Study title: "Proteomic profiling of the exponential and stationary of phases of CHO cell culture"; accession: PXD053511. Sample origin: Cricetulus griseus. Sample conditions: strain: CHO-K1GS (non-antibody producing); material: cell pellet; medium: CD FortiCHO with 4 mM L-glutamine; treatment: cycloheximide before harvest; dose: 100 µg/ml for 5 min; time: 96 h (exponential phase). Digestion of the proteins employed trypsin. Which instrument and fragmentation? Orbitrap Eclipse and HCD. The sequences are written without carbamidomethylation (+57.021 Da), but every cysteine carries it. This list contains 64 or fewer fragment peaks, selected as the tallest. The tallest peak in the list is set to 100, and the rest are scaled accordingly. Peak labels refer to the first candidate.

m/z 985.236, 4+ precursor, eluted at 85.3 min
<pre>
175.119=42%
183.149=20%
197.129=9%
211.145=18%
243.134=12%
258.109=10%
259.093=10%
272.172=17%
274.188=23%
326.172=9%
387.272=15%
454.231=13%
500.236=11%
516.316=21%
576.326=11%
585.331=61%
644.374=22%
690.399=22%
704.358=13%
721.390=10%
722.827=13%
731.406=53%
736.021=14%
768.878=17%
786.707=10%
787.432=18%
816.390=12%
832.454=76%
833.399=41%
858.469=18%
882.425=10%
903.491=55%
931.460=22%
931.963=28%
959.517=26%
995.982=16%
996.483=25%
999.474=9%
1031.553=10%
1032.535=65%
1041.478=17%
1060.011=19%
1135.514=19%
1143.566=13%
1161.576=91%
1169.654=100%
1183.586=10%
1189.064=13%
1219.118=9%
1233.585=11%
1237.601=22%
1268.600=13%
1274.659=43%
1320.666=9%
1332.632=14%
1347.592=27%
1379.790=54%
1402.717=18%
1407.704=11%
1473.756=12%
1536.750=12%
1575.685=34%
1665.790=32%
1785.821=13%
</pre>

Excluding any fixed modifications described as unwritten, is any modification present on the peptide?
No, none to report.

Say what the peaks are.
175.119 = y1 +R, 274.188 = y2 +V, 387.272 = y3 +L, 516.316 = y4 +E, 644.374 = y5 +Q, 731.406 = y6 +S, 832.454 = y7 +T, 903.491 = y8 +A, 1032.535 = y9 +E, 1161.576 = y10 +E, 1274.659 = y11 +L, 1402.717 = y12 +Q, 1473.756 = y13 +A, 1143.566 = y31³⁺, 1041.478 = b11, 1237.601 = b13 +PV, 1407.704 = b15 +GL, 704.358 = b15²⁺, 1536.750 = b16 +E, 768.878 = b16²⁺, 1665.790 = b17 +E, 833.399 = b17²⁺, 931.460 = b19²⁺ +PV, 995.982 = b20²⁺ +E, 1060.011 = b21²⁺ +Q, 1268.600 = b26²⁺, 1332.632 = b27²⁺ +Q, 1189.064 = b24-NH3²⁺, 197.129 = int PV, 243.134 = int LE, 258.109 = int EQ, 259.093 = int EE, 326.172 = int EPV, 454.231 = int PVEQ, 500.236 = int QLEE, 931.963 = b19²⁺ 13C, 996.483 = b20²⁺ 13C

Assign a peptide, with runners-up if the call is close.
LAGGGPGMDREPVGLEEPVEQSSTAAQLEEATSQELVR, 99%
Likely co-fragmented peptide: DSLTTADSSKEPDPMPLPLTASETVVPR [z=3] - 272.172 = y2, 787.432 = y7, 858.469 = y8, 959.517 = y9, 1135.514 = b11, 1169.654 = y11, 1347.592 = b13, 1379.790 = y13, 1575.685 = b15, 1785.821 = b17